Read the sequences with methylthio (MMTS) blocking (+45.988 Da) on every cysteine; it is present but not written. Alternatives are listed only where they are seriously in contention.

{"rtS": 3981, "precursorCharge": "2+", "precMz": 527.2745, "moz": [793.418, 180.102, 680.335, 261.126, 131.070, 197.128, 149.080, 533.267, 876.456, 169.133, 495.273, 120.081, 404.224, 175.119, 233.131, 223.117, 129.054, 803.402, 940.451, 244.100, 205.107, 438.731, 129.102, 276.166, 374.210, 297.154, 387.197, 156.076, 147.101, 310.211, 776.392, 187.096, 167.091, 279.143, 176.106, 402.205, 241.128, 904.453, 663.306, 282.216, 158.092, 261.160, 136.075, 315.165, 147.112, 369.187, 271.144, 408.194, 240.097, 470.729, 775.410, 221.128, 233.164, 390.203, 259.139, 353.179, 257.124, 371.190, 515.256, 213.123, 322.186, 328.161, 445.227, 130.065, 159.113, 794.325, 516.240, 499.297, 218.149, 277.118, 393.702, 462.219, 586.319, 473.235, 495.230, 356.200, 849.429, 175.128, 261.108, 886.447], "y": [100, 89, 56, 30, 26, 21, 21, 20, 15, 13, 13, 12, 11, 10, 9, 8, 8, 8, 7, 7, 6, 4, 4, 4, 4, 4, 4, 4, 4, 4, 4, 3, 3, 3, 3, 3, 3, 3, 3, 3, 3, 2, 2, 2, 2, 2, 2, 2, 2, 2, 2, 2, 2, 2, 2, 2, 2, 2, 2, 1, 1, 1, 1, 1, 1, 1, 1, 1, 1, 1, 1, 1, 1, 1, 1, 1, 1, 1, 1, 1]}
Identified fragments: y6+ at 793.418 | y5+ at 680.335 | b2+ at 261.126 | b2-CH4SO+ at 197.128 | y4+ at 533.267 | y7-CH4SO+ at 876.456 | precursor-CH4SO++ at 495.273 | Imm-F at 120.081 | y3+ at 404.224 | y1+ at 175.119 | a2+ at 233.131 | y7+ at 940.451 | y7-CH4SO++ at 438.731 | y2+ at 276.166 | b3+ at 374.210 | y3-NH3+ at 387.197 | b3-CH4SO+ at 310.211 | y6-NH3+ at 776.392 | y5-NH3+ at 663.306 | y1-NH3+ at 158.092 | internal-LF at 261.160 | internal-M[+15.9949]LF at 408.194 | y7++ at 470.729 | y6-H2O+ at 775.410 | internal-LF-CO at 233.164 | internal-LFE at 390.203 | y2-NH3+ at 259.139 | y4-H2O+ at 515.256 | y4-NH3+ at 516.240 | internal-FE at 277.118 | y7-NH3++ at 462.219 | b5-CH4SO+ at 586.319 | b3-H2O+ at 356.200
Rank 1: LM[+15.9949]LFEQTR
How sure: secure
Mods: oxidation on M2
Calculated mass: 1052.5325 Da
Mass error: +1.9 ppm
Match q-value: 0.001
Protein's organism: Marchantia polymorpha
Measured neutral mass: 1052.534 Da
Stretches of unproven order: none

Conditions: In terms of species, the sample is from Marchantia polymorpha. Digestion was done with trypsin. Mass spectrometer: Orbitrap Exploris 480. Fragmentation method: HCD.